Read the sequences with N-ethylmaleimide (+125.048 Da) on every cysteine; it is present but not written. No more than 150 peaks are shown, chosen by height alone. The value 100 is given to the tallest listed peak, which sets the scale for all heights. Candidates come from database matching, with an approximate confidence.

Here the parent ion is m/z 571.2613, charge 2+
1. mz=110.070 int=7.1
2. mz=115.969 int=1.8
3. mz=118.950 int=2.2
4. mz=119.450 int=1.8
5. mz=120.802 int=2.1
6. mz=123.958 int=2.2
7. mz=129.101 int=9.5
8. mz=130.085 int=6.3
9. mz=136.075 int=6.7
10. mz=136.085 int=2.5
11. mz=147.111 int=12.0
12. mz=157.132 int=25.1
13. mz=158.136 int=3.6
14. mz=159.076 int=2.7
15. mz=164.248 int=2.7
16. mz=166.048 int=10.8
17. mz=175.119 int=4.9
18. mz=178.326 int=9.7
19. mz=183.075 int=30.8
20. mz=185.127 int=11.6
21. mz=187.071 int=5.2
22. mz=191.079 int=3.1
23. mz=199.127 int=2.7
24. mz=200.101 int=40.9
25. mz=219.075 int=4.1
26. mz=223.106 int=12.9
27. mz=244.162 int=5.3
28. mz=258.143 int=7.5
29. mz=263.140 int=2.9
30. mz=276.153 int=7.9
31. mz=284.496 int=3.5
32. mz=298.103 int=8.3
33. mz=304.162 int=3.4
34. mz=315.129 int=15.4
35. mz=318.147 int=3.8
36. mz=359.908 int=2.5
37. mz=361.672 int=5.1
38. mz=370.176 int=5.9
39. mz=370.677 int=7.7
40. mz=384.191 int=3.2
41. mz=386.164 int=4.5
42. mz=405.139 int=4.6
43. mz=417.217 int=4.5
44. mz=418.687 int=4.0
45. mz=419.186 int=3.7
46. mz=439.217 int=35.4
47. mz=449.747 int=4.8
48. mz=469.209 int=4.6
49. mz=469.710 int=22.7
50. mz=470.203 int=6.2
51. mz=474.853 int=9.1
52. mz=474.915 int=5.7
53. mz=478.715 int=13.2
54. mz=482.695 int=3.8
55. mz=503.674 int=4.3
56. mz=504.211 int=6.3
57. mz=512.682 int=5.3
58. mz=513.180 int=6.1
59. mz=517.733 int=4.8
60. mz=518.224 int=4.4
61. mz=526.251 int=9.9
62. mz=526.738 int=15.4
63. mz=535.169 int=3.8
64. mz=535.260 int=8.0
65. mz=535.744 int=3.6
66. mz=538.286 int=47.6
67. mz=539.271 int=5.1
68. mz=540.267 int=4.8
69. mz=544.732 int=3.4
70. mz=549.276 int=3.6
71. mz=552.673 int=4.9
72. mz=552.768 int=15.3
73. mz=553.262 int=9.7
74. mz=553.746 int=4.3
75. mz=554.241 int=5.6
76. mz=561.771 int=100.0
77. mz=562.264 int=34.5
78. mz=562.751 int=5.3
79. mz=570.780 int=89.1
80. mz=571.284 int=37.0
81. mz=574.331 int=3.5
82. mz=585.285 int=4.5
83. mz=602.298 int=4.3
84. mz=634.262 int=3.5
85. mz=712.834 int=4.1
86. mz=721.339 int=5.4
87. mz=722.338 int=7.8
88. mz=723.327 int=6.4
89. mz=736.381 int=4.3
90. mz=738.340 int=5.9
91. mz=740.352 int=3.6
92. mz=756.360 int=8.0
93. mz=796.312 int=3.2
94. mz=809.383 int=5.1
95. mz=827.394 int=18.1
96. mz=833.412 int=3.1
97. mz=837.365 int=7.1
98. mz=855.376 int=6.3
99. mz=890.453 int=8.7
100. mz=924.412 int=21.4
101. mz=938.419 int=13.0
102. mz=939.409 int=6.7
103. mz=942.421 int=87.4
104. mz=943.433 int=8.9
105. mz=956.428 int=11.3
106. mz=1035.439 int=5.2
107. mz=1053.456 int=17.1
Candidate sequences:
1) AQDAW[+31.9898]VYEK, good
PTMs: dioxidation on W5 | Calculated mass: 1140.5088 Da | Bonds covered: 8 of 8 | Order not fixed by the main ion series: none
Peak annotations: y7 (942.421) | y4 (538.286) | b2 (200.101) | y3 (439.217) | parent-H2O 2+ (562.264) | b2-NH3 (183.075) | y7-H2O (924.412) | y6 (827.394) | y8-NH3 (1053.456) | b3 (315.129) | y8-H2O 2+ (526.738) | y1 (147.111) | y1-H2O (129.101) | b3-NH3 (298.103) | y5 (756.360) | y2 (276.153) | y2-H2O (258.143) | Y immonium (136.075) | y1-NH3 (130.085) | int DAW[+31.9898]V (504.211) | y5-H2O (738.340) | parent-NH3 2+ (562.751) | int DA (187.071) | y6-H2O (809.383) | int DAW[+31.9898] (405.139) | b4 (386.164) | y8 2+ (535.744) | int VY (263.140) | int DA-CO (159.076)

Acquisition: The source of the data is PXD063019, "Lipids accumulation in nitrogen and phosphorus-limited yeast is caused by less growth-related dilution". Species in the dataset: Yarrowia lipolytica and Rhodotorula toruloides. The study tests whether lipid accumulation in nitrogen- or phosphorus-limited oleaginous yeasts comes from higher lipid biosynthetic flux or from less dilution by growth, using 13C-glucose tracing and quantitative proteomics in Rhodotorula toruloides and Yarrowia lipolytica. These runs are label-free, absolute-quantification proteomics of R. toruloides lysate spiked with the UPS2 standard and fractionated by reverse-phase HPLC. Experimental condition: strain: IFO0880; material: cells; method: label-free data-dependent acquisition, Orbitrap Fusion Lumos. Digestion of the proteins employed trypsin. Fragmentation used: HCD.